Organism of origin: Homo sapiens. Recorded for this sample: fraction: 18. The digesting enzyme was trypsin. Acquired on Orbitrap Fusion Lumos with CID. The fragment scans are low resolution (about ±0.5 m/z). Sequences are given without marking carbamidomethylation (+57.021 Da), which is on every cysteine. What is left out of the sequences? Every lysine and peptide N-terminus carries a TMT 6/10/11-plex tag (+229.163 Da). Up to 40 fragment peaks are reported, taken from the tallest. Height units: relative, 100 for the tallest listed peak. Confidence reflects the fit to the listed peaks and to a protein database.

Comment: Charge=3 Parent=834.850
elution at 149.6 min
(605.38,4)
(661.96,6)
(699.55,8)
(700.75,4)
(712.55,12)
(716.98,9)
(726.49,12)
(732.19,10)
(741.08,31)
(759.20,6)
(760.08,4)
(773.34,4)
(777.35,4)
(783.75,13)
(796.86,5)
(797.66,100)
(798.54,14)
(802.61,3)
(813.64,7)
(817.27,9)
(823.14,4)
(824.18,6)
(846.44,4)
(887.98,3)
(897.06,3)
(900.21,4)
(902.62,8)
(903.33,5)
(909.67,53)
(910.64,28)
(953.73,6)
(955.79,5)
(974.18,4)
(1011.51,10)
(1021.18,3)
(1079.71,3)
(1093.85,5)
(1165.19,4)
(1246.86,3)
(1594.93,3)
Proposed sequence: KFMDASALTGIPLPLIK
Conf.: 0.99
Mods: only the fixed ones
Calculated mass: 2501.5264 Da
Explained intensity: 65%
Source protein: Cyclin-dependent kinase 2 (CDK2, P24941)
Species: Homo sapiens
Measured neutral mass: 2501.528 Da
Order not shown by the fragments: K1-A5, S6-A7, P12-L13, P14-K17
Assigned peaks: b7++ = 605.38, b8++ = 661.96, y4+ = 699.55, y4+ iso1 = 700.75, b9++ = 712.55, y12++ = 726.49, b10-H2O++ = 732.19, b10++ = 741.08, b11++ = 797.66, b13++ = 902.62, y6+ = 909.67, y6+ iso1 = 910.64, y8+ = 1079.71